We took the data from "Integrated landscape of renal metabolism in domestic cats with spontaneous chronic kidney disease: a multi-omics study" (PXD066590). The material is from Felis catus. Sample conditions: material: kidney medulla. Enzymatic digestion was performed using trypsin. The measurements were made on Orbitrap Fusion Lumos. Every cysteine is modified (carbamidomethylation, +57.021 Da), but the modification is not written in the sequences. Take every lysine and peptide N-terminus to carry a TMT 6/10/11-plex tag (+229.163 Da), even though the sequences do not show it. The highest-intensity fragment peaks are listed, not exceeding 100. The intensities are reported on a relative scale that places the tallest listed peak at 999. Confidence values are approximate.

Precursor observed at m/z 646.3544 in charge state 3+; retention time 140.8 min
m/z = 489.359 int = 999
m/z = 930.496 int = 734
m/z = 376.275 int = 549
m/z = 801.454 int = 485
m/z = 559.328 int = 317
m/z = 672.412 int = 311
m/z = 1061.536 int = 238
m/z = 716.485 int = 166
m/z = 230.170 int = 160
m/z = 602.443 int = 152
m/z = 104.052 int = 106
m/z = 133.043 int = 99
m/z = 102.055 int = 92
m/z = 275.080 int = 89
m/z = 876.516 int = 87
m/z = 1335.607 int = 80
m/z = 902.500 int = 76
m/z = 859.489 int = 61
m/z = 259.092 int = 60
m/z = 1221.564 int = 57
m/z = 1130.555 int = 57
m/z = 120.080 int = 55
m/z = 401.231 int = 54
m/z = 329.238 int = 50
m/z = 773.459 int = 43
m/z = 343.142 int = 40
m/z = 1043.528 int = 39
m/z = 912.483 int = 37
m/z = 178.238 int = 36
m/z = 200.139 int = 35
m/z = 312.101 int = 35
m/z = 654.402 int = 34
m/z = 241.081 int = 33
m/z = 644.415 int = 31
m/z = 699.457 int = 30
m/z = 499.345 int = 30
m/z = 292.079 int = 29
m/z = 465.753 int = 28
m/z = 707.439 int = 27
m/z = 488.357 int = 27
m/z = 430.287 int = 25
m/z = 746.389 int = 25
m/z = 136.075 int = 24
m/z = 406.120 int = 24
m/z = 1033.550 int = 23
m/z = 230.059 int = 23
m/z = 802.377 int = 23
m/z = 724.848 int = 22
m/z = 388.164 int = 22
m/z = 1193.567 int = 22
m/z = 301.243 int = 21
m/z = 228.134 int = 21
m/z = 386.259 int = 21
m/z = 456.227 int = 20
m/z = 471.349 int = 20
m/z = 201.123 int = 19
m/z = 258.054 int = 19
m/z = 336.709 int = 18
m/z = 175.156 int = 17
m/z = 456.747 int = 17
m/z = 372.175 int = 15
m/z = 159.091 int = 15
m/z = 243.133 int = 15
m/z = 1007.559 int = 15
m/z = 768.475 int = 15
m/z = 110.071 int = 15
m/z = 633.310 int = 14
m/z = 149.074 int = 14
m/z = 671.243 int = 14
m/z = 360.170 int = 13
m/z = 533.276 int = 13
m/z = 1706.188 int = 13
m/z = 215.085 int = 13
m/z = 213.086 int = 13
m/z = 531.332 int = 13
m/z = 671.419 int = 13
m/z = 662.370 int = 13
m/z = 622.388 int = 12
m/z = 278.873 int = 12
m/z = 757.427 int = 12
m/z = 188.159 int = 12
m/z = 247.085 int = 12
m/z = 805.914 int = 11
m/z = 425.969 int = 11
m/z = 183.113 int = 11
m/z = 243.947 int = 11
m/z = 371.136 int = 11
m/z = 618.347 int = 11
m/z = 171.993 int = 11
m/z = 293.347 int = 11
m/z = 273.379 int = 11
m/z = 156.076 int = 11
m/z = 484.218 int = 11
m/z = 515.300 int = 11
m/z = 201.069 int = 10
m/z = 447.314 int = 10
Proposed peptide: VTEIEEMCNILK
Match probability: 0.99
Not ruled out: nothing close
Formula: C78[13C]8H147N17[15N]2O26S2 | Monoisotopic mass: 1936.0415 Da | Share of listed intensity explained: 84% | Cleavage: one end was not made by the enzyme
Annotated peaks:
489.36  y2
930.50  b6
376.28  y1
801.45  b5
559.33  b3
672.41  b4
1061.54  b7
716.49  y4
230.17  intact tag
602.44  y3
104.05  immonium M
133.04  immonium C(cam)
102.06  immonium E
275.08  int. CN
876.52  y5
1335.61  b9
902.50  a6
859.49  y5-NH3
259.09  int. EE
1221.56  b8
329.24  b1
773.46  a5
1043.53  b7-H2O
912.48  b6-H2O
200.14  int. NI-CO
654.40  b4-H2O
241.08  int. EE-H2O
644.42  a4
699.46  y4-NH3
292.08  int. MC
430.29  b2
406.12  int. MCN
388.16  int. CNI
1193.57  a8
301.24  a1
228.13  int. NI
471.35  y2-H2O
372.18  int. EIE
243.13  int. EI
1007.56  y6
531.33  a3
247.09  int. CN-CO